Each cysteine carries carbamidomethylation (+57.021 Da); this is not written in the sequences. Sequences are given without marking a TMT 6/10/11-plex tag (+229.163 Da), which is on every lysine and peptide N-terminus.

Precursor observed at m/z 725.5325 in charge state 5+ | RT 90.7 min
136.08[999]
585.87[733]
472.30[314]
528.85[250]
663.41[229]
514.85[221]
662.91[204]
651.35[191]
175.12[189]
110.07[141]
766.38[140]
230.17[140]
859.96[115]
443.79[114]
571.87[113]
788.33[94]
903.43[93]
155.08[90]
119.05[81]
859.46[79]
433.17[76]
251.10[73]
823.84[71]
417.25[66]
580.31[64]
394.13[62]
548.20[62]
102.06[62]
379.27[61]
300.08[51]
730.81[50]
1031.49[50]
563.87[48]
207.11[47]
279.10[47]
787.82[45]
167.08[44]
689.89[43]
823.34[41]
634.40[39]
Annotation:
| m/z | ion |
|---|---|
| 102.06 | immonium E |
| 110.07 | immonium H |
| 136.08 | immonium Y |
| 155.08 | internal PG |
| 175.12 | y1 |
| 230.17 | cleaved tag |
| 251.10 | internal YD-28 |
| 279.10 | internal YD |
| 379.27 | b3^2+ |
| 394.13 | internal YDD |
| 417.25 | y3 |
| 433.17 | internal PGYD |
| 443.79 | b4^2+ |
| 472.30 | b5^2+ |
| 528.85 | b6^2+ |
| 548.20 | internal PGYDD |
| 580.31 | y4 |
| 585.87 | b7^2+ |
| 634.40 | b8^2+ |
| 651.35 | y5 |
| 662.91 | b9^2+ |
| 663.41 | b9^2+ M+1 |
| 766.38 | y6 |
| 787.82 | y13-98^2+ |
| 823.34 | y14-98^2+ |
| 823.84 | y14-98^2+ M+1 |
| 859.46 | b12^2+ |
| 859.96 | b12^2+ M+1 |
| 903.43 | y7 |
| 1031.49 | y8 |
Interpretation: GLKEGINPGYDDYADS(+79.97)DEDQHDAYLER (80%); GLKEGINPGYDDY(+79.97)ADSDEDQHDAYLER (15%)
The site of the modification is ambiguous.
Protein match: FACT complex subunit SSRP1 (Ssrp1, Q08943)
Location: 429-455
Measured neutral mass: 3622.626 Da

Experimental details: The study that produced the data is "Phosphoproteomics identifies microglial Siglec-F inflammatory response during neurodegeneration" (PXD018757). The sample under study is from Mus musculus. Urea lysis, trypsin digestion, TMT 6/10-plex labelling, pTyr IP plus IMAC, pSer/pThr motif IP, high-pH fractionation, Fe-NTA; nanoLC-MS/MS on Q Exactive Plus/HF-X Orbitrap, HCD. Proteins were subjected to digestion with trypsin. Fragmentation = HCD.